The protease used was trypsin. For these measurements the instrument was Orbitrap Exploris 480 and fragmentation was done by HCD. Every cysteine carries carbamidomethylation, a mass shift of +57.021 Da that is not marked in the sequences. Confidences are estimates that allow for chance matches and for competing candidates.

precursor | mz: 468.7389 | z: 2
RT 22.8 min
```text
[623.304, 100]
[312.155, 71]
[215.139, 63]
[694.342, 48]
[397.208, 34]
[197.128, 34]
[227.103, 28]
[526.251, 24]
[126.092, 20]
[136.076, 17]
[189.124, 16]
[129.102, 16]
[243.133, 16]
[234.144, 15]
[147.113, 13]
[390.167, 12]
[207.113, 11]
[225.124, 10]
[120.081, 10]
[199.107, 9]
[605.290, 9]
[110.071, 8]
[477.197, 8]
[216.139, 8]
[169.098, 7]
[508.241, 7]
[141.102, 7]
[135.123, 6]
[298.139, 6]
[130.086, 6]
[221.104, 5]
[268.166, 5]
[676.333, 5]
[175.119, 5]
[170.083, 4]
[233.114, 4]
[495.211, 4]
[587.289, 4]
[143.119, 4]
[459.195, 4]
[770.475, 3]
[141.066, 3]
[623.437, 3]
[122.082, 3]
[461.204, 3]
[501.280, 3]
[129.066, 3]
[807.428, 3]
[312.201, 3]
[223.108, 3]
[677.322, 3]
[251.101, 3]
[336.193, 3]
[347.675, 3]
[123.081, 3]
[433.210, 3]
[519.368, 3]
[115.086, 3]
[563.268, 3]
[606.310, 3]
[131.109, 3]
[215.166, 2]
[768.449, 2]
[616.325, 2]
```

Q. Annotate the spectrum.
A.
mz,ion
129.102,y1-H2O
130.086,y1-NH3
136.076,imm. Y
141.102,internal-AP-CO
147.113,y1
169.098,internal-AP
199.107,internal-PE-CO
215.139,a2
223.108,internal-YS-CO
225.124,b2-H2O
227.103,internal-PE
234.144,y2
243.133,b2
251.101,internal-YS
298.139,internal-APE
312.155,y5++
347.675,y6++
390.167,internal-PEY
397.208,y3
461.204,internal-APEY
477.197,internal-PEYS
508.241,y4-H2O
526.251,y4
605.290,y5-H2O
623.304,y5
676.333,y6-H2O
677.322,y6-NH3
694.342,y6
807.428,y7

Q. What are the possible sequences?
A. ELAPEYSK (99%)

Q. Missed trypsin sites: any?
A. No missed sites.

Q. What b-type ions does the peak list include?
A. b2.

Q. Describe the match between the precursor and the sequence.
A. We calculate m/z 468.7373, so the error is +3.5 ppm.

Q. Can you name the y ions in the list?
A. y1, y2, y3, y4, y5, y6 and y7.